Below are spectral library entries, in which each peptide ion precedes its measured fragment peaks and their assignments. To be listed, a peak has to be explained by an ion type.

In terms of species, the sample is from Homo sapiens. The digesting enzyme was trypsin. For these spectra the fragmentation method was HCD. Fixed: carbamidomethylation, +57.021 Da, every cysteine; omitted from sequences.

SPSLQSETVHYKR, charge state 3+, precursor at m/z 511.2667
<pre>
110.0715(18) (H immonium)
157.0969(85) (a2)
167.0812(9) (b2-H2O)
173.1282(44) (internal-SL-CO)
175.1187(42) (y1)
185.0918(60) (b2)
189.0862(12) (internal-SE-CO)
201.1225(15) (internal-SL)
217.0824(19) (internal-SE)
254.1131(26) (b3-H2O)
272.1228(23) (b3)
300.1182(12) (internal-SET-H2O)
302.1711(40) (y4++)
303.2131(14) (y2)
311.1715(3) (internal-SLQ-H2O)
318.1292(9) (internal-SET)
329.1791(4) (internal-SLQ)
351.7044(13) (y5++)
367.1981(6) (b4-H2O)
402.2287(17) (y6++)
429.2216(4) (internal-HYK)
457.7479(3) (y7-H2O++)
466.2764(52) (y3)
466.7486(13) (y7++)
482.2557(99) (y12+++)
501.2576(10) (y8-H2O++)
501.7633(12) (y8-H2O++ 13C)
505.2622(5) (precursor-H2O+++)
565.2909(46) (y9-H2O++)
565.7852(95) (y9-NH3++)
574.2954(46) (y9++)
603.3357(86) (y4)
621.8318(5) (y10-H2O++)
630.8371(42) (y10++)
674.3530(100) (y11++)
702.3995(25) (y5)
722.8773(8) (y12++)
803.4504(42) (y6)
932.4862(18) (y7)
1019.5223(51) (y8)
1147.5813(9) (y9)
</pre>
Confidence in the match: confident, 99%